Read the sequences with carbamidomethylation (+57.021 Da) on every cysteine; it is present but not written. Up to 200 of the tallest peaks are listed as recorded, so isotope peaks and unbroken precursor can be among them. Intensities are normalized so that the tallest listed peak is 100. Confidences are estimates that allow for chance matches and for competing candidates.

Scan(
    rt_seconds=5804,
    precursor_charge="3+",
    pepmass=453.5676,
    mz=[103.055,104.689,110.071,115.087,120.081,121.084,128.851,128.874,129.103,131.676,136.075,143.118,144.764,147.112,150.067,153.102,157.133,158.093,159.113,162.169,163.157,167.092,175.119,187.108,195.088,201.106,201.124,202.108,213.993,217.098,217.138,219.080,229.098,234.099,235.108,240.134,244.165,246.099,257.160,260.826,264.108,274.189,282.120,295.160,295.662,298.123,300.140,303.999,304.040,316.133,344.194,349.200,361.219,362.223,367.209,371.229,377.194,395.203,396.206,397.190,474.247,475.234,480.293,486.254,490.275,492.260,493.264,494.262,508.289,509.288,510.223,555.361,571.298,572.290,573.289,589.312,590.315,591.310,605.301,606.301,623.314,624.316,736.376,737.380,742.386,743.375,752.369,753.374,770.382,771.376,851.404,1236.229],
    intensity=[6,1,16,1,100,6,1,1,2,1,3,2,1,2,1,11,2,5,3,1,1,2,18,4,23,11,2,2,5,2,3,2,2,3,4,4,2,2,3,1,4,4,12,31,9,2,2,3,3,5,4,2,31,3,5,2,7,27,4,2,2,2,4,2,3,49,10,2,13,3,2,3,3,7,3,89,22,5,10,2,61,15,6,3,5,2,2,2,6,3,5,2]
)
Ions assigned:
175.119,y1
274.189,y2
361.219,y3
492.260,y4
589.312,y5
295.160,y5++
736.376,y6
851.404,y7
195.088,b2
282.120,b3
395.203,b4
508.289,b5
623.314,b6
770.382,b7
158.093,y1-NH3
257.160,y2-NH3
344.194,y3-NH3
474.247,y4-H2O
475.234,y4-NH3
571.298,y5-H2O
572.290,y5-NH3
264.108,b3-H2O
377.194,b4-H2O
490.275,b5-H2O
605.301,b6-H2O
752.369,b7-H2O
167.092,a2
367.209,a4
480.293,a5
742.386,a7
159.113,SV-CO internal
187.108,SV internal
201.106,PM-CO internal
201.124,SL internal
219.080,MS internal
229.098,PM internal
298.123,PMS-H2O internal
316.133,PMS internal
371.229,GSLL internal
110.071,imm H
120.081,imm F
121.084,imm F isotope
202.108,PM-CO internal isotope
295.662,y5++ isotope
362.223,y3 isotope
396.206,b4 isotope
493.264,y4 isotope
509.288,b5 isotope
573.289,y5-NH3 isotope
590.315,y5 isotope
606.301,b6-H2O isotope
624.316,b6 isotope
737.380,y6 isotope
753.374,b7-H2O isotope
Top hit: HGSLLDFPMSVR - confident, 99%
Elemental formula: C60H95N17O17S
Calculated mass: 1357.6813 Da
Precursor error: -0.2 ppm
Source protein: Probable malate:quinone oxidoreductase (mqo, A0AAI8QH39)
Taxon: Helicobacter cinaedi
Observed mass: 1357.681 Da
Order taken from the database: H1-G2

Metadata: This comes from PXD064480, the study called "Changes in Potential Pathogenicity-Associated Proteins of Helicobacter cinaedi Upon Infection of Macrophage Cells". The sample was obtained from Helicobacter cinaedi CCUG 18818 = ATCC BAA-847. Sample conditions: strain: ATCC BAA-847. The enzyme used for digestion was trypsin. Measured on Q Exactive HF.